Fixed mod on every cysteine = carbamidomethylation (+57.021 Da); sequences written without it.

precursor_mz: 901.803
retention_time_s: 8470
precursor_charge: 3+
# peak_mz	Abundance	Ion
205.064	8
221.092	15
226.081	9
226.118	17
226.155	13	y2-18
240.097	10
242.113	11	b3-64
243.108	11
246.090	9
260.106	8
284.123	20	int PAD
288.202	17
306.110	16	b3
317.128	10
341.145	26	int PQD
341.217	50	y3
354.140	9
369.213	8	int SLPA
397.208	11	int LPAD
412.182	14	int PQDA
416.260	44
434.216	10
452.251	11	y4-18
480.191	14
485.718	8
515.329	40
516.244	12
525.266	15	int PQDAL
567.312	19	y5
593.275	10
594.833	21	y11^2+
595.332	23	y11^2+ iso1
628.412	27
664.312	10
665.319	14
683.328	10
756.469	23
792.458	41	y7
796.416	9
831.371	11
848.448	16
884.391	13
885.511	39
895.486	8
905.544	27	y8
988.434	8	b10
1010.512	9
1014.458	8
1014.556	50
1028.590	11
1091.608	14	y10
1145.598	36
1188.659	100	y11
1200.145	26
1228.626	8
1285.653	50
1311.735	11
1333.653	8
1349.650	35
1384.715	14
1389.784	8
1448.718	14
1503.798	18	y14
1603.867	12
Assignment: SAM[Oxidation]PQDALSALVDSLPADIPKPEPPK
ID confidence: 0.90
Modified residues: oxidation on M3 | Bond coverage: 9 of 25 | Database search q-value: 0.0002 | Species: Sparus aurata

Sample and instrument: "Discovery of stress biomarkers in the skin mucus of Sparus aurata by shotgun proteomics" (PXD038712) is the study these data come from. The origin of the sample is Sparus aurata. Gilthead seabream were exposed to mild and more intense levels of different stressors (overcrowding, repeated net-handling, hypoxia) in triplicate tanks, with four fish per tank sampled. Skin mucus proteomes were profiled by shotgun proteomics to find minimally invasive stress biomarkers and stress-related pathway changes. Sample conditions: material: skin mucus; treatment: hypoxia. The proteins were cleaved with trypsin. Recorded on Q Exactive.